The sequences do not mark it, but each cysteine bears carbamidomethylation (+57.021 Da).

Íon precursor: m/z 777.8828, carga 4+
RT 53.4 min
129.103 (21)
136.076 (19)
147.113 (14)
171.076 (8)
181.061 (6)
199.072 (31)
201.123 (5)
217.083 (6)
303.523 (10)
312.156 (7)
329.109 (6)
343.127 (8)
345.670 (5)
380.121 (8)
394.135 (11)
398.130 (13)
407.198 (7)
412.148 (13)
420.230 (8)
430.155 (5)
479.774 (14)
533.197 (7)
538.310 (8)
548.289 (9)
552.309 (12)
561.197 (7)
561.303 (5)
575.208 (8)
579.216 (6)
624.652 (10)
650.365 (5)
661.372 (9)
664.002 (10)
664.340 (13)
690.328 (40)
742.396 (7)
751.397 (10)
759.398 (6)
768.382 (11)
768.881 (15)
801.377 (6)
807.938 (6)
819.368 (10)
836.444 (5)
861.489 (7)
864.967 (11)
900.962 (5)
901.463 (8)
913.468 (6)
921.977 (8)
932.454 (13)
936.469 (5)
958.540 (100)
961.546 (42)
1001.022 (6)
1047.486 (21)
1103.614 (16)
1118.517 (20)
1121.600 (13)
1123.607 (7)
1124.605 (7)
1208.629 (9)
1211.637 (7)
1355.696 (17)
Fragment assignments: 129.103 = y1-H2O, 136.076 = imm. Y, 147.113 = y1, 345.670 = y5^2, 407.198 = y3, 552.309 = b9^2, 664.340 = b17^3, 690.328 = y5, 819.368 = y6, 901.463 = b23^3, 932.454 = y7, 1047.486 = y8, 1103.614 = b9, 1118.517 = y9
Peptide candidates: {"KDIVDKYQIPIDSINTM[+15.9949]ADLEPWMEK": "90%"}
PTMs: oxidation on M17 | Elemental formula: C138H218N32O45S2 | Monoisotopic mass: 3107.5195 Da | Explained intensity: 28% | Bonds covered: 8 of 25 | Protein match: ABC transporter substrate-binding protein (KB449_19570, A0ABT6TMN1) | Measured neutral mass: 3107.502 Da | Residues the ladder does not order: K1-I9, P10-M17, P22-W23, M24-E25

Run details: Material from Cohnella sp. was analysed. Sample details: strain: 56 VKM B-36720; genome: JAZDQE000000000; material: culture supernatant (secretome); extract: in-gel tryptic digest. Peptides were produced with trypsin as the protease. Recorded with HCD fragmentation (instrument: Q Exactive HF).